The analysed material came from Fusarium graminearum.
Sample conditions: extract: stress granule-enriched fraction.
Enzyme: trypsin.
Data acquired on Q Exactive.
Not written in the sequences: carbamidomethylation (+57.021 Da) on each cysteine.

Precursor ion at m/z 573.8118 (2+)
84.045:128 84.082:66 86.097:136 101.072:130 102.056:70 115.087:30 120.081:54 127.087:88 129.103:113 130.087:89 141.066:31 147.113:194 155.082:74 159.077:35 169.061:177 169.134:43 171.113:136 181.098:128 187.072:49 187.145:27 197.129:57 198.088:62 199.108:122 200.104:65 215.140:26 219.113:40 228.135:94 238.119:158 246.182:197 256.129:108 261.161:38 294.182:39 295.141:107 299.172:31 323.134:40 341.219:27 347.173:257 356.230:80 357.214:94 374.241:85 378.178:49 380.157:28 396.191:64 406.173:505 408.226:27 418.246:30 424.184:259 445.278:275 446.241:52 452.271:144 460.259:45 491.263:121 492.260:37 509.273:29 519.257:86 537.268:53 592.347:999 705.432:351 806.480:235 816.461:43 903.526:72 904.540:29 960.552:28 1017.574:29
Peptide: EGGPTIFAQVK
Conf.: 0.99
Lower-ranked matches: none found
Molecular formula: C52H83N13O16 | Calculated monoisotopic mass: 1145.6081 Da | Mass error: +0.8 ppm | Explained intensity: 80% | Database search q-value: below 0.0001 | Taxon: Gibberella zeae | Observed mass: 1145.609 Da | Residues the ladder does not order: none
Annotated peaks: 84.045 -> immonium E-H2O, 84.082 -> immonium K-NH3, 86.097 -> immonium L/I, 101.072 -> immonium Q, 102.056 -> a1, 120.081 -> immonium F, 127.087 -> int. GP-CO, 129.103 -> y1-H2O, 130.087 -> y1-NH3, 147.113 -> y1, 155.082 -> int. GP, 159.077 -> a2, 169.061 -> b2-H2O, 171.113 -> int. PT-CO, 181.098 -> int. PT-H2O, 187.072 -> b2, 187.145 -> int. TI-CO, 197.129 -> int. TI-H2O, 199.108 -> int. PT, 200.104 -> int. AQ, 215.140 -> int. TI, 219.113 -> int. FA, 228.135 -> int. QV, 238.119 -> int. GPT-H2O, 246.182 -> y2, 256.129 -> int. GPT, 261.161 -> int. IF, 299.172 -> int. AQV, 323.134 -> b4-H2O, 347.173 -> int. FAQ, 356.230 -> y3-H2O, 357.214 -> y3-NH3, 374.241 -> y3, 424.184 -> b5-H2O, 445.278 -> y4, 446.241 -> int. FAQV, 452.271 -> y8++, 460.259 -> int. IFAQ, 537.268 -> b6-H2O, 592.347 -> y5, 705.432 -> y6, 806.480 -> y7, 903.526 -> y8, 960.552 -> y9, 1017.574 -> y10